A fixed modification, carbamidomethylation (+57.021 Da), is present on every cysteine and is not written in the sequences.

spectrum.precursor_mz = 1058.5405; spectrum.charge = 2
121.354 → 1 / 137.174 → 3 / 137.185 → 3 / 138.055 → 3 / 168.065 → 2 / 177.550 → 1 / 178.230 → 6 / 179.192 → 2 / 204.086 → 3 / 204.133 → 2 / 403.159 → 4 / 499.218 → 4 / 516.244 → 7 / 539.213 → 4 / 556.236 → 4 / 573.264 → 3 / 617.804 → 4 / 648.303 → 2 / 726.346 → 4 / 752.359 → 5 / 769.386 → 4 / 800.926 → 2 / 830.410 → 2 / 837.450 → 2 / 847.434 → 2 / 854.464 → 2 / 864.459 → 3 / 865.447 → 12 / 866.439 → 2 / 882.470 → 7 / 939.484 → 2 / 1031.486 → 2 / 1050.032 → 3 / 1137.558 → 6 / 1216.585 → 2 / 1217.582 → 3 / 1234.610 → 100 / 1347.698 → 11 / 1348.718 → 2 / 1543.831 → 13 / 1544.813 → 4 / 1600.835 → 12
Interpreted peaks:
- 204.133: y2
- 726.346: y7
- 1137.558: y11
- 1234.610: y12
- 617.804: y12^2
- 1347.698: y13
- 1543.831: y15
- 1600.835: y16
- 800.926: y16^2
- 403.159: b4
- 516.244: b5
- 573.264: b6
- 769.386: b8
- 882.470: b9
- 1216.585: y12-18
- 1217.582: y12-17
- 499.218: b5-17
- 556.236: b6-17
- 752.359: b8-17
- 864.459: b9-18
- 865.447: b9-17
- 1050.032: prec-17^2
Top candidate: SSNNLGPVLPPTNVGSNTYGK
Conf.: very likely
Modified residues: none | Molecular formula: C91H146N26O32 | Calculated monoisotopic mass: 2115.0596 Da | Share of listed intensity explained: 80% | Bonds covered: 8 of 20 | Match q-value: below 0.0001 | Species: Mus musculus | Order taken from the database: S1-N4, P7-V8, P11-V14, G15-Y19, G20-K21

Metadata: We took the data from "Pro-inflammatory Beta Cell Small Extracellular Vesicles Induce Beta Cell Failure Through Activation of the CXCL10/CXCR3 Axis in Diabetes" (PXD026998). The analysed material came from Mus musculus. Conditions of this sample: strain: MIN6; material: small extracellular vesicles from beta cells. Proteolysis was carried out with trypsin. Instrument: Orbitrap Fusion Lumos (fragmentation by HCD).